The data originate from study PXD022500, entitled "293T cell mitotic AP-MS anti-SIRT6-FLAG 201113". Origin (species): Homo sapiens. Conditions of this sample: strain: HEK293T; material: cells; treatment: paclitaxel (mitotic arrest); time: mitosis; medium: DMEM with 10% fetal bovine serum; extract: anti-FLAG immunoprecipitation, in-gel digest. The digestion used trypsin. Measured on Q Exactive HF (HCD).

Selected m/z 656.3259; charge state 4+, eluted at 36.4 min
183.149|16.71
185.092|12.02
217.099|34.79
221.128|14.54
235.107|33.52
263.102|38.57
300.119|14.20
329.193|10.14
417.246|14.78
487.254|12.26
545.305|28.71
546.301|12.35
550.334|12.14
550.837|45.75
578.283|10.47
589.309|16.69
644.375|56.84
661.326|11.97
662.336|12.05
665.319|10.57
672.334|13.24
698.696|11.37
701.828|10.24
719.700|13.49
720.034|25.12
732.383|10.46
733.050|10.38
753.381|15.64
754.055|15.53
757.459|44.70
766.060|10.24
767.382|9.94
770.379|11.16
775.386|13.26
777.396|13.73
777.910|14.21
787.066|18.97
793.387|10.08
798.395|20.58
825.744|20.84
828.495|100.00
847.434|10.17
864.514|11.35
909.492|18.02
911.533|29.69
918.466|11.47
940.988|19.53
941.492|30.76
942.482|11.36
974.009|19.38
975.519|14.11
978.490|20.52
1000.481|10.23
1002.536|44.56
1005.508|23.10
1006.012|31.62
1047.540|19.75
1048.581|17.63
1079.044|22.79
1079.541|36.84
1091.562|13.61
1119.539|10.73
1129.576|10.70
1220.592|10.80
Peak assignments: 235.11 = a2; 263.10 = b2; 417.25 = y3; 545.31 = y4; 644.38 = y5; 662.34 = y11-H2O++; 720.03 = y18+++; 757.46 = y6; 825.74 = y21+++; 828.50 = y7; 909.49 = y16-CH4SO++; 911.53 = y8-CH4SO; 941.49 = y16++; 974.01 = y17-CH4SO++; 975.52 = y8; 1006.01 = y17++; 1047.54 = y18-CH4SO++; 1079.54 = y18++
Leading candidate: FDTTFES[+27.9949]ARPTQTHM[+15.9949]ALVQLER
Confidence in the match: possible, 45%
Close rivals: FDTTFESARPTQT[+27.9949]HM[+15.9949]ALVQLER - unlikely, 20%; FDTTFESARPT[+27.9949]QTHM[+15.9949]ALVQLER - unlikely, 20%
Source protein: NAD-dependent protein deacylase sirtuin-6 (SIRT6, Q8N6T7); Residues: 82-103; Species: Homo sapiens; Neutral mass: 2621.274 Da